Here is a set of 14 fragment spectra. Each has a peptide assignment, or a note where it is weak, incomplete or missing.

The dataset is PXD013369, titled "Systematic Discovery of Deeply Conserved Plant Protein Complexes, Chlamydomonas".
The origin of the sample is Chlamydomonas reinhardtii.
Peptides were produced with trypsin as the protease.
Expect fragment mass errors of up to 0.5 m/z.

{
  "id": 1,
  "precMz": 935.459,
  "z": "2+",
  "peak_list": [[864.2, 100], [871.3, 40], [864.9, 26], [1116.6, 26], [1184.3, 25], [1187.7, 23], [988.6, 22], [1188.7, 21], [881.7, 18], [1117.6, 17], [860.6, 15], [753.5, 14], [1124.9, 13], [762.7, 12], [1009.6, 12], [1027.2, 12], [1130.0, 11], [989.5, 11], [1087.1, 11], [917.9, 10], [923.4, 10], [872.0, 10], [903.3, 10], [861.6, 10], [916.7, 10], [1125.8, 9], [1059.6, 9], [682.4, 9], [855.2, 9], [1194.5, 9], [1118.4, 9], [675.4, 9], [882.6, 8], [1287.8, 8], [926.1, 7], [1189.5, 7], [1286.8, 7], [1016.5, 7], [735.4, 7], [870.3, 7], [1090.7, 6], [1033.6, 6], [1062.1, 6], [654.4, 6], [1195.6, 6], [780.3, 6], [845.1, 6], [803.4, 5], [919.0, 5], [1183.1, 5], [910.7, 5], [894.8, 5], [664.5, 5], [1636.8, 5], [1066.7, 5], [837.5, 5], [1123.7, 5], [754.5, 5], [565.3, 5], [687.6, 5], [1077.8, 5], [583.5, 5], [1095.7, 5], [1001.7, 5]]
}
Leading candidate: AAPAGSGAVAGAGAGGAGGGAAQSK via the M+1 peak
Confidence in the match: 90%
Competing matches: none
Calculated monoisotopic mass: 1867.9137 Da
Bond coverage: 10 of 24
Observed mass: 1868.903 Da (M+1 peak)
Residues the ladder does not order: P3-A8, G13-A14, G18-K25
Peaks accounted for: y8 at 675.4, y10 at 803.4, y11 at 860.6, y13 at 988.6, y14 at 1059.6, y15 at 1116.6, y16 at 1187.7, y17 at 1286.8, y23^2 at 864.2, b8 at 583.5, b9 at 682.4, b10 at 753.5, b12 at 881.7, b14 at 1009.6, b15 at 1066.7, b16 at 1123.7, y23-H2O^2 at 855.2, b8-H2O at 565.3, b9-H2O at 664.5, b10-H2O at 735.4, a16 at 1095.7, prec-H2O^2 at 926.1, b10 iso1 at 754.5, y11 iso1 at 861.6, b12 iso1 at 882.6, y13 iso1 at 989.5, y15 iso1 at 1117.6, y16 iso1 at 1188.7

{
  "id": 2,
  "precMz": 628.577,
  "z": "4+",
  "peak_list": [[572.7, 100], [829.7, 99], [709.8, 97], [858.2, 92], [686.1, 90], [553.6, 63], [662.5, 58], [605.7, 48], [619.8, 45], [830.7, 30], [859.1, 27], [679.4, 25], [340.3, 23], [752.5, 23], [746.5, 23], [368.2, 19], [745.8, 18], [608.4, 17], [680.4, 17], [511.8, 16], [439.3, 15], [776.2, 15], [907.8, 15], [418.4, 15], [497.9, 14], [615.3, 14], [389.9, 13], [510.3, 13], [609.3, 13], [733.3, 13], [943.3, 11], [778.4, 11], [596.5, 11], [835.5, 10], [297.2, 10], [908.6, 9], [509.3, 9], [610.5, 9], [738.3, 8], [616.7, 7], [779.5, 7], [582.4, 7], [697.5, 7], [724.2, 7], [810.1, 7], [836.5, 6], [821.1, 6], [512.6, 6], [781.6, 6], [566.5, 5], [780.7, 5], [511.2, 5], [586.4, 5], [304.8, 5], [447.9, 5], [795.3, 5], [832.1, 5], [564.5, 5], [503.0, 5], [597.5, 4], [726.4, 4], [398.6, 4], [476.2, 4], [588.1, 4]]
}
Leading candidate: QGAGAAAVAVGPSSSKPAAGGQTEAGGKK via the M+1 peak
Confidence in the match: 90%
Competing matches: none
Calculated monoisotopic mass: 2509.2885 Da
Bond coverage: 8 of 28
Observed mass: 2510.279 Da (M+1 peak)
Residues the ladder does not order: Q1-G4, P12-K16, P17-K29
Peaks accounted for: y13^2 at 586.4, y18^2 at 829.7, y18^3 at 553.6, y19^2 at 858.2, y19^3 at 572.7, y20^2 at 907.8, y20^3 at 605.7, y21^2 at 943.3, y22^3 at 662.5, y23^3 at 686.1, y25^3 at 733.3, b9 at 697.5, b4-NH3 at 297.2, b5-NH3 at 368.2, b6-NH3 at 439.3, b7-H2O at 509.3, b8-H2O at 608.4, b9-H2O at 679.4, b10-H2O at 778.4, b11-H2O at 835.5, b17-H2O^2 or y24^3 at 709.8

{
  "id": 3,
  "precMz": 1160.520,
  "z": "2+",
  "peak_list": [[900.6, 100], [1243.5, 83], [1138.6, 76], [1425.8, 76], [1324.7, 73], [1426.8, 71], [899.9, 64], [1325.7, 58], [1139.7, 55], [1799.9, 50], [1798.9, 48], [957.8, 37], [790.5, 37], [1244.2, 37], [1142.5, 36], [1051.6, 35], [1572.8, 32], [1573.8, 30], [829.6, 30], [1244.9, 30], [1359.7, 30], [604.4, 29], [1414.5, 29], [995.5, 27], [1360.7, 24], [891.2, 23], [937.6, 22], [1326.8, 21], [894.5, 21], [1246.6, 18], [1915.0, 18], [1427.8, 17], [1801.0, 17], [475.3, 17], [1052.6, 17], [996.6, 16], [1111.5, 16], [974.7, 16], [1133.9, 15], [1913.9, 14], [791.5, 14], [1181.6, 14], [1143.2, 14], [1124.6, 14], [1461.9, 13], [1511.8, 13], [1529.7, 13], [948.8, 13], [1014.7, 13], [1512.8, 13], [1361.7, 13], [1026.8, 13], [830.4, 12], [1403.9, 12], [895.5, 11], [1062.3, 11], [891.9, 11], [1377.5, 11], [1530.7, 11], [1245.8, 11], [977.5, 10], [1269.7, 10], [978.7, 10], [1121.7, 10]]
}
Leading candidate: EYIDPEFTWSNFSVEEQAK via the M+1 peak
Confidence in the match: 99%
Competing matches: none
Calculated monoisotopic mass: 2318.0379 Da
Bond coverage: 11 of 18
Observed mass: 2319.025 Da (M+1 peak)
Residues the ladder does not order: E1-I3, P5-E6, S13-V14, E16-K19
Peaks accounted for: y4 at 475.3, y5 at 604.4, y7 at 790.5, y8 at 937.6, y9 at 1051.6, y10 at 1138.6, y11 at 1324.7, y12 at 1425.8, y13 at 1572.8, y15 at 1798.9, y15^2 at 899.9, y16 at 1913.9, y16^2 at 957.8, b7 at 894.5, b8 at 995.5, b9 at 1181.6, b12 at 1529.7, y10-NH3 at 1121.7, b8-H2O at 977.5, b12-H2O at 1511.8, y7 iso1 at 791.5, b7 iso1 at 895.5, b8 iso1 at 996.6, y9 iso1 at 1052.6, y10 iso1 at 1139.7, y11 iso1 at 1325.7, y12 iso1 at 1426.8, b12-H2O iso1 at 1512.8, b12 iso1 at 1530.7, y13 iso1 at 1573.8, y15 iso1 at 1799.9, y16 iso1 at 1915.0

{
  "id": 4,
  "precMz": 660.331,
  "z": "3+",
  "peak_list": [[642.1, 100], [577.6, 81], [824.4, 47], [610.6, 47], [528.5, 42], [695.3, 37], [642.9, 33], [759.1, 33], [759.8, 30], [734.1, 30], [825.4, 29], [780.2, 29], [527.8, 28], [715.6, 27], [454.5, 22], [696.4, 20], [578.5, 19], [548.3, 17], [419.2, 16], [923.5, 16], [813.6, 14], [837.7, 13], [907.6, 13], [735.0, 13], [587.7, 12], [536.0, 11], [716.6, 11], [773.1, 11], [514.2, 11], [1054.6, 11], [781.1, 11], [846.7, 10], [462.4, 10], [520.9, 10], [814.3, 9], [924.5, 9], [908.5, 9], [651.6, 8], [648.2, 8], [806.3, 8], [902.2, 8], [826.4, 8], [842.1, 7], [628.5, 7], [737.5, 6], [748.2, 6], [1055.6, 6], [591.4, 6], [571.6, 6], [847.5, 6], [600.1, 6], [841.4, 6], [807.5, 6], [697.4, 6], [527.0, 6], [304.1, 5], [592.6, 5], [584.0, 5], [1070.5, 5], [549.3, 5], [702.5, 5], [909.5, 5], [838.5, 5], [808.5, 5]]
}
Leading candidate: IGPRPPAFAFVEFEDER via the M+2 peak
Confidence in the match: 99%
Competing matches: none
Calculated monoisotopic mass: 1975.9792 Da
Bond coverage: 9 of 16
Observed mass: 1977.971 Da (M+2 peak)
Residues the ladder does not order: I1-F8
Peaks accounted for: y2 at 304.1, y3 at 419.2, y4 at 548.3, y5 at 695.3, y6 at 824.4, y7 at 923.5, y7^2 at 462.4, y8 at 1070.5, y8^2 at 536.0, y9^2 at 571.6, b9 at 907.6, b9^2 at 454.5, b10 at 1054.6, b10^2 at 527.8, b11^2 at 577.6, b12^2 at 642.1, b13^2 at 715.6, b14^2 at 780.2, b15^2 at 837.7, b16^2 at 902.2, y6-H2O at 806.3, y4 iso1 at 549.3, y5 iso1 at 696.4, y6 iso1 at 825.4, b9 iso1 at 908.5, y7 iso1 at 924.5, b10 iso1 at 1055.6

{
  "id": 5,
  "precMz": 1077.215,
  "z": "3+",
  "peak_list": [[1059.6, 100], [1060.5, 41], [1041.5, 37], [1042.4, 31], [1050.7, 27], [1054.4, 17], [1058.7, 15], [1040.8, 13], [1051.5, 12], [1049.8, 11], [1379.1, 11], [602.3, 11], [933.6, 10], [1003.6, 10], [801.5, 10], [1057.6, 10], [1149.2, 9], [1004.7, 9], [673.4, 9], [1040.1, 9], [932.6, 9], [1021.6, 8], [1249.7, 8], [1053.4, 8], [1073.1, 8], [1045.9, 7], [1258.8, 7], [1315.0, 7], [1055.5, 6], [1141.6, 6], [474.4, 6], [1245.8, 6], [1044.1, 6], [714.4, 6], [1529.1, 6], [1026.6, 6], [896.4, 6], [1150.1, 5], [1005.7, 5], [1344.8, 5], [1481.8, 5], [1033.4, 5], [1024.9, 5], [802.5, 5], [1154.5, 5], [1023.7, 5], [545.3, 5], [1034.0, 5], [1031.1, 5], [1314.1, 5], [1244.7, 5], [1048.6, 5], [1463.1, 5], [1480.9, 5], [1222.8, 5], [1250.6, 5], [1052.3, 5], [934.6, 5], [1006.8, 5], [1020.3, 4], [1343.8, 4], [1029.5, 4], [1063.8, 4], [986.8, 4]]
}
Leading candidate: TLEAEGIATSLYMVFSAAQGIAAMQAGASVIR via the M+2 peak
Confidence in the match: 75%
Competing matches: TLEAEGIATSLYMVFSAAQ[Deamidated]GIAAMQAGASVIR via the M+1 peak (prob. 10%)
Observed mass: 3228.623 Da (M+2 peak)
Peaks accounted for, assuming the first: y4 at 474.4, y5 at 545.3, y6 at 602.3, y7 at 673.4, y8 at 801.5, y9 at 932.6, y10 at 1003.6, y13 at 1244.7, b7 at 714.4, b12 at 1249.7, y11-NH3 at 1057.6, a11 at 1058.7, y8 iso1 at 802.5, b12 iso1 at 1250.6

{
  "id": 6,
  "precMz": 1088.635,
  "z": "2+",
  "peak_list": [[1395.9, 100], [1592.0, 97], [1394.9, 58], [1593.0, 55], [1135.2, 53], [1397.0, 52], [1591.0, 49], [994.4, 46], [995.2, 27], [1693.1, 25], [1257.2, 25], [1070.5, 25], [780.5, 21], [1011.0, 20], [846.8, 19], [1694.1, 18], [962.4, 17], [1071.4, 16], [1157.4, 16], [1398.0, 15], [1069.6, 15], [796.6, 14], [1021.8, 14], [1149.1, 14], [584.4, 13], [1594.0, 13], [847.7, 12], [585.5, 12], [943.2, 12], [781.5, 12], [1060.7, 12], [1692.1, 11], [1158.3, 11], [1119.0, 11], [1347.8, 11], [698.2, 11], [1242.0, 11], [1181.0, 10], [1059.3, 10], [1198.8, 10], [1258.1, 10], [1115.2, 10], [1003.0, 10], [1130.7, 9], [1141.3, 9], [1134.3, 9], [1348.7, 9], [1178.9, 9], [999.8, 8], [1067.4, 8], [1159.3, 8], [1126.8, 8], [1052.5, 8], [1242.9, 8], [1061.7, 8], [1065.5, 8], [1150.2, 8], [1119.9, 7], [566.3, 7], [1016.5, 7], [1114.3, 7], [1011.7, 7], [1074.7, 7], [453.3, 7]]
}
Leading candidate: AVAGAITPVPGGVGPMTIAILLR via the M+2 peak
Confidence in the match: 65%
Competing matches: none
Observed mass: 2175.255 Da (M+2 peak)
Peaks accounted for: y14 at 1394.9, y16 at 1591.0, y17 at 1692.1, y17^2 at 846.8, y21^2 at 1003.0, y22^2 at 1052.5, b7 at 584.4, b9 at 780.5, b7-H2O at 566.3, a16 at 1347.8, b9 iso1 at 781.5

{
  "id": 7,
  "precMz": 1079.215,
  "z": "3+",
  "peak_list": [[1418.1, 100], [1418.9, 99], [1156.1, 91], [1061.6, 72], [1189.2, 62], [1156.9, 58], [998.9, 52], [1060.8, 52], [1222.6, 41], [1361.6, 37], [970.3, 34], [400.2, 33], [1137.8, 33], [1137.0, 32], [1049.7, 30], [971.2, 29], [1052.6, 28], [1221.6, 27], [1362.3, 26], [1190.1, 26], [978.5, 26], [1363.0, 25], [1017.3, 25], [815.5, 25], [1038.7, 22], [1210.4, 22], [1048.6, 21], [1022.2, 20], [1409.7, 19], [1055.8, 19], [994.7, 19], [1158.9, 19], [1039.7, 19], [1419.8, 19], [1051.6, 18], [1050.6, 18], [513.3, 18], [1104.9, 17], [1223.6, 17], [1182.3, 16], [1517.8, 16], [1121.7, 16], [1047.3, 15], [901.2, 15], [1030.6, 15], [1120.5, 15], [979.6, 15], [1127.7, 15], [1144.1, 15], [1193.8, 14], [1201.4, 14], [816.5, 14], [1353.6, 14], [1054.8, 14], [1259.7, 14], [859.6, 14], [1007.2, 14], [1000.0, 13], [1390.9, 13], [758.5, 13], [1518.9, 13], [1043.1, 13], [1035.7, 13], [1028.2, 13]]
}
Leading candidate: AKEESFLAALSELQPDLAVTAAYGNMLPQR via the M+2 peak
Confidence in the match: 80%
Competing matches: AKEESFLAALSELQPDLAVTAAYGN[Deamidated]MLPQR via the M+1 peak (prob. 10%)
Observed mass: 3234.623 Da (M+2 peak)
Peaks accounted for, assuming the first: y3 at 400.2, y4 at 513.3, y6 at 758.5, y7 at 815.5, y8 at 978.5, y9 at 1049.7, y11 at 1221.6, y21^2 at 1144.1, b19^2 at 1007.2, b23^2 at 1210.4, b26^2 at 1361.6, b27^2 at 1418.1, b12-NH3 at 1259.7, b20-H2O^2 at 1048.6, b23-H2O^2 at 1201.4, b14 or y28^2 at 1517.8, y7 iso1 at 816.5, y9 iso1 at 1050.6

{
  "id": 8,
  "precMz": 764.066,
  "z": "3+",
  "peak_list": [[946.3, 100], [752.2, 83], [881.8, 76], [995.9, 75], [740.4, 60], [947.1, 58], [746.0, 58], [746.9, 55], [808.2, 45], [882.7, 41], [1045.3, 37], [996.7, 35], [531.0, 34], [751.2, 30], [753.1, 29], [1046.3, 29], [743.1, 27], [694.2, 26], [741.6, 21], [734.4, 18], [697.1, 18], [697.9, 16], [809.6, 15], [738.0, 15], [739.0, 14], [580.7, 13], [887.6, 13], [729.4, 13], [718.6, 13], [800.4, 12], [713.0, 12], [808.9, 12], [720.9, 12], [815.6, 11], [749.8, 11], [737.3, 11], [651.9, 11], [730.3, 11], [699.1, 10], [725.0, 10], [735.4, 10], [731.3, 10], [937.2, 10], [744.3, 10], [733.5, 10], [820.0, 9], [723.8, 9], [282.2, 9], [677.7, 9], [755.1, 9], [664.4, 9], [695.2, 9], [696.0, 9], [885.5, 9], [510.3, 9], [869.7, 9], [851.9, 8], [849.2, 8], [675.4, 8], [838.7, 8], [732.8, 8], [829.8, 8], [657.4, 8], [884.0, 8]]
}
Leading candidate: VTVVEFLDNIVPSMDAEVRR via the M+1 peak
Confidence in the match: 85%
Competing matches: VTVVEFLDN[Deamidated]IVPSMDAEVRR (prob. 5%)
Calculated monoisotopic mass: 2288.1835 Da
Bond coverage: 9 of 19
Observed mass: 2289.176 Da (M+1 peak)
Residues the ladder does not order: V1-T2, N9-I10, P12-R20
Peaks accounted for, assuming the first: y9^2 at 531.0, y10^2 at 580.7, y12^2 at 694.2, y13^2 at 751.2, y14^2 at 808.2, y15^2 at 881.8, y16^2 at 946.3, y17^2 at 995.9, y18^2 at 1045.3, b6 at 675.4, b3-H2O at 282.2, b5-H2O at 510.3, b6-H2O at 657.4, b8-H2O at 885.5

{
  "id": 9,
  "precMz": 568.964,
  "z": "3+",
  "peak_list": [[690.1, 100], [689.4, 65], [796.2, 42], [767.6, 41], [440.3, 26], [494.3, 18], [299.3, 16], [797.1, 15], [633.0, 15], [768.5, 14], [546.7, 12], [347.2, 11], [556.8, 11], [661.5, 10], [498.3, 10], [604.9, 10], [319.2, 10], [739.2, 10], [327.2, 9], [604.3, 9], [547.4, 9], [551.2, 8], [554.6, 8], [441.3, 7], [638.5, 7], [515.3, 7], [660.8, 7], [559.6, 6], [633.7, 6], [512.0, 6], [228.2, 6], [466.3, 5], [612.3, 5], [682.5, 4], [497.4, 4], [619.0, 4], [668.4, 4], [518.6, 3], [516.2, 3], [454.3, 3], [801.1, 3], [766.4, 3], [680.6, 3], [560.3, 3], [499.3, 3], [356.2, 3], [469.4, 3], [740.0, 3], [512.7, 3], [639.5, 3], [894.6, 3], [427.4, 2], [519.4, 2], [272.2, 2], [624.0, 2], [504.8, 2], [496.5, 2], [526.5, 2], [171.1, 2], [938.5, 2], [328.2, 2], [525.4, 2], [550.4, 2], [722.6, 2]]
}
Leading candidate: LGGVGLDTHWVEPAPR via the M+1 peak
Confidence in the match: 99%
Competing matches: none
Calculated monoisotopic mass: 1702.8791 Da
Bond coverage: 11 of 15
Observed mass: 1703.870 Da (M+1 peak)
Residues the ladder does not order: H9-W10, V11-E12, P13-A14, P15-R16
Peaks accounted for: y2 at 272.2, y4 at 440.3, y6 at 668.4, y8^2 at 496.5, y9^2 at 546.7, y10^2 at 604.3, y11^2 at 660.8, y12^2 at 689.4, y13^2 at 739.2, y14^2 at 767.6, y15^2 at 796.2, b2 at 171.1, b3 at 228.2, b4 at 327.2, b6 at 497.4, b7 at 612.3, b12^2 at 633.0, y5-H2O at 551.2, a4 at 299.3, y4 iso1 at 441.3

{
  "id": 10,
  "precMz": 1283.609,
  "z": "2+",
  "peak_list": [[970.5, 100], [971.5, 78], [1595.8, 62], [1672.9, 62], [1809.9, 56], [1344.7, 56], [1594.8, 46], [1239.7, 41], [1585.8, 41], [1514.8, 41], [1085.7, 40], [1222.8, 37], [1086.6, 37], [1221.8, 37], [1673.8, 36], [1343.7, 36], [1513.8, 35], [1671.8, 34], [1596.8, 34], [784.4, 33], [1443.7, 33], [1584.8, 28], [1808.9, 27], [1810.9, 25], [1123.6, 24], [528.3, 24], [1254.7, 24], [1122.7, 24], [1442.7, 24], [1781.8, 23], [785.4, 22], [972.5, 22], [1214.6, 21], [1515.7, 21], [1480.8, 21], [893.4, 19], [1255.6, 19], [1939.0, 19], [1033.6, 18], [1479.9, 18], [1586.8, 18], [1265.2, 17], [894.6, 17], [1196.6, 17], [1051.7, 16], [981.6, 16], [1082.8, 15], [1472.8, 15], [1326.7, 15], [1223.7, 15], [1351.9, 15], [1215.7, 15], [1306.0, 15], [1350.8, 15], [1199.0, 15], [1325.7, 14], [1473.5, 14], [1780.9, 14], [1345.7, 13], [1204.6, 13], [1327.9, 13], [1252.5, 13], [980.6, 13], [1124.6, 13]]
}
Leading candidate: TGLELLEHSAAVEEDGEGGAAPAAGGR via the M+2 peak
Confidence in the match: 90%
Competing matches: none
Calculated monoisotopic mass: 2563.2150 Da
Bond coverage: 12 of 26
Observed mass: 2565.203 Da (M+2 peak)
Residues the ladder does not order: T1-E4, L5-E7, G16-E17, G18-A21, P22-R27
Peaks accounted for: y6 at 528.3, y10 at 784.4, y12 at 970.5, y13 at 1085.7, y14 at 1214.6, y15 at 1343.7, y16 at 1442.7, y17 at 1513.8, y18 at 1584.8, y19 at 1671.8, y20 at 1808.9, y23^2 at 1082.8, b8 at 893.4, b9 at 980.6, b10 at 1051.7, b11 at 1122.7, b12 at 1221.8, b13 at 1350.8, b14 at 1479.9, b15 at 1594.8, b17 at 1780.9, y14-H2O at 1196.6, y15-H2O at 1325.7, y15-NH3 at 1326.7, b10-H2O at 1033.6, y12 iso1 at 971.5, y14 iso1 at 1215.7, y15-NH3 iso1 at 1327.9, b13 iso1 at 1351.9, b14 iso1 at 1480.8, y17 iso1 at 1514.8

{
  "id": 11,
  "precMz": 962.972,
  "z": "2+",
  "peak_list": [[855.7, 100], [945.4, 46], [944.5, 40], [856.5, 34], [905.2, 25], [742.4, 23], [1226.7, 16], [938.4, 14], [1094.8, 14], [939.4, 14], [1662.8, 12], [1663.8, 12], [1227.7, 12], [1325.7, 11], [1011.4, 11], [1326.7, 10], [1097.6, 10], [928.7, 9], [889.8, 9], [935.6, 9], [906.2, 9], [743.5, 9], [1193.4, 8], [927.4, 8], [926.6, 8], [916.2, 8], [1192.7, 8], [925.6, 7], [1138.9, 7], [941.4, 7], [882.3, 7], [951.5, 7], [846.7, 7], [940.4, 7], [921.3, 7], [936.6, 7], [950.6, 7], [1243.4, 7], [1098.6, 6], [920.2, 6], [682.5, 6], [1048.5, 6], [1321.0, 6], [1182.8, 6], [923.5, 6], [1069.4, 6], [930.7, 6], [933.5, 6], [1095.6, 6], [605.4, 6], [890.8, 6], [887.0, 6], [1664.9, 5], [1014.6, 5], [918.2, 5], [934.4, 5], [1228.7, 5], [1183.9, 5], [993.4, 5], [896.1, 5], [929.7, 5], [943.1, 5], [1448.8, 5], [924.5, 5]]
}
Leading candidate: DVPTWVEELLHDLDSR via the M+1 peak
Confidence in the match: 99%
Competing matches: none
Calculated monoisotopic mass: 1922.9374 Da
Bond coverage: 7 of 15
Observed mass: 1923.929 Da (M+1 peak)
Residues the ladder does not order: V2-W5, E8-L10, D12-D14, S15-R16
Peaks accounted for: y5 at 605.4, y6 at 742.4, y9 at 1097.6, y10 at 1226.7, y11 at 1325.7, y15^2 at 905.2, b10 at 1182.8, b14 at 1662.8, y8-H2O at 950.6, y8-NH3 at 951.5, b8-H2O at 938.4, y14^2 or y7 at 855.7, y6 iso1 at 743.5, y9 iso1 at 1098.6, b10 iso1 at 1183.9, y10 iso1 at 1227.7, y11 iso1 at 1326.7, b14 iso1 at 1663.8

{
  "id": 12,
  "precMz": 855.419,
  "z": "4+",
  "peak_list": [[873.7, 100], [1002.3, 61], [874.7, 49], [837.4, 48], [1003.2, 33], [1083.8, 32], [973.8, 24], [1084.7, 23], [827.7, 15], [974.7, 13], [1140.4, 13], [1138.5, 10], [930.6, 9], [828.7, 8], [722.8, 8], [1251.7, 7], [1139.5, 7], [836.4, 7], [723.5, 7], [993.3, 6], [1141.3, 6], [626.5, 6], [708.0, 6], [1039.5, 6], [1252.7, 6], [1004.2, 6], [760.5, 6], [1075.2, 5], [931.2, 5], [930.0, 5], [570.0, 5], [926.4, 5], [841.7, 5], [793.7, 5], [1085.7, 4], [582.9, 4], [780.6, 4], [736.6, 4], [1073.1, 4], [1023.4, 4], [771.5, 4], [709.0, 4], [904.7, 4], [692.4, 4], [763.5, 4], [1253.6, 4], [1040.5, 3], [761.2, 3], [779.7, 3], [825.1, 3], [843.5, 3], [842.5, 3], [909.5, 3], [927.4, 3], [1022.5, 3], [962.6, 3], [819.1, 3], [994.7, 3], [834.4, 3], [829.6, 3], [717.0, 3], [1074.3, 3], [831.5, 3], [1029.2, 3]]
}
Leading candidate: SNMMEVAYLVLYGSLPTQSQLSVFHEAVM[Oxidation]R via the M+2 peak
Confidence in the match: 85%
Competing matches: none
Calculated monoisotopic mass: 3415.6615 Da
Bond coverage: 9 of 29
Observed mass: 3417.647 Da (M+2 peak)
Residues the ladder does not order: S1-V6, S14-L15, P16-R30
Peaks accounted for: y15^2 at 873.7, y17^2 at 973.8, y18^2 at 1002.3, y19^2 at 1083.8, y20^2 at 1140.4, b6 at 692.4, b7 at 763.5, b8 at 926.4, b9 at 1039.5, b10 at 1138.5, b11 at 1251.7, b15-H2O^2 at 827.7, b8 iso1 at 927.4, b9 iso1 at 1040.5, b10 iso1 at 1139.5, b11 iso1 at 1252.7

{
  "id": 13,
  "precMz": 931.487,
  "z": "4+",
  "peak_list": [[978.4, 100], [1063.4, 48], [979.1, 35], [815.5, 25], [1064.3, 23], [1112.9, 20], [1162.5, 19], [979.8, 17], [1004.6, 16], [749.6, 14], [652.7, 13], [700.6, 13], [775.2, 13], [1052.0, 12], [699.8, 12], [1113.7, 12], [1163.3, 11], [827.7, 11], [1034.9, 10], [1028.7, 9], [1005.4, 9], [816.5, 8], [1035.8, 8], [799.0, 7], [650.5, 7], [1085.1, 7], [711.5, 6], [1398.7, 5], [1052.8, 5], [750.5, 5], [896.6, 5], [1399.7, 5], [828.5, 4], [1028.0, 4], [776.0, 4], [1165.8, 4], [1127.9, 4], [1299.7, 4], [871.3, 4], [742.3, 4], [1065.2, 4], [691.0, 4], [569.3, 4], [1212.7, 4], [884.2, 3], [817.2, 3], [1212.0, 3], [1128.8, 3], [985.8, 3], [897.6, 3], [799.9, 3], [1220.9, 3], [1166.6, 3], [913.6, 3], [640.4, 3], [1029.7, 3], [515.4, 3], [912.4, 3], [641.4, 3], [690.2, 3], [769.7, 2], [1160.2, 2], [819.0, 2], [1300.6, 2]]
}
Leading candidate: QVLEVAAGQGC[Carbamidomethyl]DAVVVGIPVQPGGNIVKPHTDSPVGR via the M+2 peak
Confidence in the match: 45%
Competing matches: QVLEVAAGQGC[Carbamidomethyl]DAVVVGIPVQPGGN[Deamidated]IVKPHTDSPVGR via the M+1 peak (prob. 35%); QVLEVAAGQGC[Carbamidomethyl]DAVVVGIPVQ[Deamidated]PGGNIVKPHTDSPVGR via the M+1 peak (prob. 5%)
Observed mass: 3721.919 Da (M+2 peak)
Peaks accounted for, assuming the first: y5 at 515.4, y19^2 at 978.4, y19^3 at 652.7, y20^2 at 1034.9, y21^2 at 1063.4, y22^2 at 1112.9, y23^2 at 1162.5, y23^3 at 775.2, y24^2 at 1212.0, y30^3 at 1004.6, y32^3 at 1052.0, b5 at 569.3, b6 at 640.4, b7 at 711.5, b9 at 896.6, b13 at 1299.7, b14 at 1398.7, b15^2 at 749.6, b17^2 at 827.7, b18^2 at 884.2, b9 iso1 at 897.6, b13 iso1 at 1300.6, b14 iso1 at 1399.7

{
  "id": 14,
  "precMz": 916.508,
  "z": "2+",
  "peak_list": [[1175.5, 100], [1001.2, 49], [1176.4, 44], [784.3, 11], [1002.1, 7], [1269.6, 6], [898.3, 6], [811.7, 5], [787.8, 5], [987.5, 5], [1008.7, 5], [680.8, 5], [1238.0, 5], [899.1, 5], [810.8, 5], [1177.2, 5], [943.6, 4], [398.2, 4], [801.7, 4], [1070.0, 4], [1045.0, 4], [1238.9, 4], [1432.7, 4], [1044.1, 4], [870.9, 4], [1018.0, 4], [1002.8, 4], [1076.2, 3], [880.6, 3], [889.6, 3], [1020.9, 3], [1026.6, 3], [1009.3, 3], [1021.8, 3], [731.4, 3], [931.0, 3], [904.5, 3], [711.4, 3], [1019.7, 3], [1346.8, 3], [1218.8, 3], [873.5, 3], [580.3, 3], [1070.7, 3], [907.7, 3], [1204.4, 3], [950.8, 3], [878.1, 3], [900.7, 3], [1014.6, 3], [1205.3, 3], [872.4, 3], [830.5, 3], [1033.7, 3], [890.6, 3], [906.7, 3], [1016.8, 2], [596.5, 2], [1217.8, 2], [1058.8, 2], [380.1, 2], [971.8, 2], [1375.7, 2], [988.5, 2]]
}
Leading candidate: unassigned
Observed mass: 1831.001 Da